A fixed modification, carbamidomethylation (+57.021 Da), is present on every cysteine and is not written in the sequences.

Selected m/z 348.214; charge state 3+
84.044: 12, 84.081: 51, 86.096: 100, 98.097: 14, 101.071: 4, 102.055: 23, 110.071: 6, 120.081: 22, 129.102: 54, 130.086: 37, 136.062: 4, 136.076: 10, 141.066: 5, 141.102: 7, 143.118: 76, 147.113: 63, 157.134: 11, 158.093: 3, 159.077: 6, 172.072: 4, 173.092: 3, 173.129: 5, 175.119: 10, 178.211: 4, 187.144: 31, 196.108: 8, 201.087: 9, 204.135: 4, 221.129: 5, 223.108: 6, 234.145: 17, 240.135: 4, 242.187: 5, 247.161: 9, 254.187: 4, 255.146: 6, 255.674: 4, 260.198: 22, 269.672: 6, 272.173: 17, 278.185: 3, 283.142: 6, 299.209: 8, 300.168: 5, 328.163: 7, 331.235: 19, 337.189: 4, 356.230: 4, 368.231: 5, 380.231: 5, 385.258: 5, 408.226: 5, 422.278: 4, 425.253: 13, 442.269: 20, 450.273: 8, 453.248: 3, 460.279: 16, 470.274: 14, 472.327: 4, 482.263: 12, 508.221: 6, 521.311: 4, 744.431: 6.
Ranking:
  (+42.01)-IKNAIEAIK via the M+1 peak, probability 55%
  (+42.01)-IKN(+0.98)AIEAIK, probability 35%
Neutral mass: 1041.620 Da (M+1 peak)
Peak assignments, taking the likeliest candidate:
m/z 147.113: y1 +K
m/z 260.198: y2 +I
m/z 331.235: y3 +A
m/z 460.279: y4 +E
m/z 129.102: y1-H2O
m/z 130.086: y1-NH3
m/z 242.187: y2-H2O
m/z 442.269: y4-H2O
m/z 278.185: y5-H2O++
m/z 380.231: b3-H2O
m/z 521.311: parent++
m/z 84.044: imm E-H2O
m/z 84.081: imm K-NH3
m/z 86.096: imm L/I
m/z 102.055: imm E

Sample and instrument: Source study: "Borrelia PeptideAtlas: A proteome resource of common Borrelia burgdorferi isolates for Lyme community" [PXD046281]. Taxonomy: Borreliella burgdorferi. Recorded for this sample: run type: fraction series; strain: B31-5A4; extract: total proteome, high pH reversed-phase fractionation; fraction: fraction 2.